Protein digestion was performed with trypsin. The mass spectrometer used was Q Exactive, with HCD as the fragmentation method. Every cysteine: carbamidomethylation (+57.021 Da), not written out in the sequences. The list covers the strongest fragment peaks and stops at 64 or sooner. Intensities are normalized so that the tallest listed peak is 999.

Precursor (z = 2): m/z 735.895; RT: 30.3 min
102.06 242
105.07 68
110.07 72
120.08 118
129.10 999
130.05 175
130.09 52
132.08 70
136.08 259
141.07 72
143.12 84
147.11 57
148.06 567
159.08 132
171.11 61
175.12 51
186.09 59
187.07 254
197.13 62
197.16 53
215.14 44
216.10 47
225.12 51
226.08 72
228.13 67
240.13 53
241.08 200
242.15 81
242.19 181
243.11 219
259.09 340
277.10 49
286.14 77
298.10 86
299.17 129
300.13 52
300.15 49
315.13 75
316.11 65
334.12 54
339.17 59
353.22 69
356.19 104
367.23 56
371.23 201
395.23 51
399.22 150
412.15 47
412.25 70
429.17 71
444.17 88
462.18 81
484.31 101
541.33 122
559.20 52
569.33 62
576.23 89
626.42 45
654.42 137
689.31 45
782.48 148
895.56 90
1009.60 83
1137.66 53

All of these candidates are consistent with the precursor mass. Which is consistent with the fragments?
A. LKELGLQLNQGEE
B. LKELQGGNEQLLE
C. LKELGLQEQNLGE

LKELGLQLNQGEE, option A.

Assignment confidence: 0.99
Assigned peaks: 148.06 = y1; 259.09 = y2-H2O; 102.06 = immonium E; 371.23 = b3; 242.19 = b2; 130.05 = y1-H2O; 782.48 = b7; 654.42 = b6; 299.17 = internal GLQ; 541.33 = b5; 356.19 = internal QLN; 484.31 = b4; 895.56 = b8; 576.23 = y5; 444.17 = y4-H2O; 1009.60 = b9; 462.18 = y4; 315.13 = internal QGE; 429.17 = internal NQGE; 412.25 = internal LGLQ; 353.22 = b3-H2O; 316.11 = y3-H2O; 569.33 = b10^2; 334.12 = y3; 1137.66 = b10; 559.20 = y5-NH3; 300.13 = internal NQG; 277.10 = y2; 300.15 = internal ELG; 689.31 = y6; 626.42 = a6